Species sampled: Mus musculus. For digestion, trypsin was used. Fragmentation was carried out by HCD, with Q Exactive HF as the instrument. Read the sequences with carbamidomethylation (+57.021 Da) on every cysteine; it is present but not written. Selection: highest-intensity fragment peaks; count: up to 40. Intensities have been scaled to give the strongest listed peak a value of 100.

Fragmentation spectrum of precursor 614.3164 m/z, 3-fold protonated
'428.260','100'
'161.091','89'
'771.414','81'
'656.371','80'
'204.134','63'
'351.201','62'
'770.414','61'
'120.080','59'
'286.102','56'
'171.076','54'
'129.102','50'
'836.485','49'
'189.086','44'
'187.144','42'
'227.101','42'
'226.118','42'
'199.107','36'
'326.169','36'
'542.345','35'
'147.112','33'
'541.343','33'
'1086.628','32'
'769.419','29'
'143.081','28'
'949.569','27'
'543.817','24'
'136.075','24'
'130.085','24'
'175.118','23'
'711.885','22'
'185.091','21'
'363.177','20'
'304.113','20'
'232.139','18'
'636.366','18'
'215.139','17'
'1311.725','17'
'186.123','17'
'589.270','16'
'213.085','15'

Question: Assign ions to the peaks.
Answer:
| m/z | ion |
|---|---|
| 147.112 | y1 |
| 204.134 | y2 |
| 351.201 | y3 |
| 636.366 | y6 |
| 836.485 | y8 |
| 949.569 | y9 |
| 1086.628 | y10 |
| 543.817 | y10²⁺ |
| 1311.725 | y12 |
| 656.371 | y12²⁺ |
| 769.419 | y14²⁺ |
| 189.086 | b2 |
| 304.113 | b3 |
| 129.102 | y1-H2O |
| 130.085 | y1-NH3 |
| 186.123 | y2-H2O |
| 711.885 | y13-H2O²⁺ |
| 171.076 | b2-H2O |
| 286.102 | b3-H2O |
| 161.091 | a2 |
| 185.091 | internal DP-CO |
| 187.144 | internal LT-CO |
| 199.107 | internal PE-CO |
| 213.085 | internal DP |
| 215.139 | internal LT |
| 226.118 | internal PQ |
| 227.101 | internal PE |
| 363.177 | internal PQH |
| 589.270 | internal PEPQH |
| 120.080 | F immonium |

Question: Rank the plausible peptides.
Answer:
1. TSDPEPQHLSLTALFGK (prob. 99%)

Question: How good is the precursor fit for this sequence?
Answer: Theory gives m/z 614.3195; the error is then -5.1 ppm.

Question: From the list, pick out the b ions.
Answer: b2 and b3.

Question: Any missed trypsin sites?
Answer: No missed sites.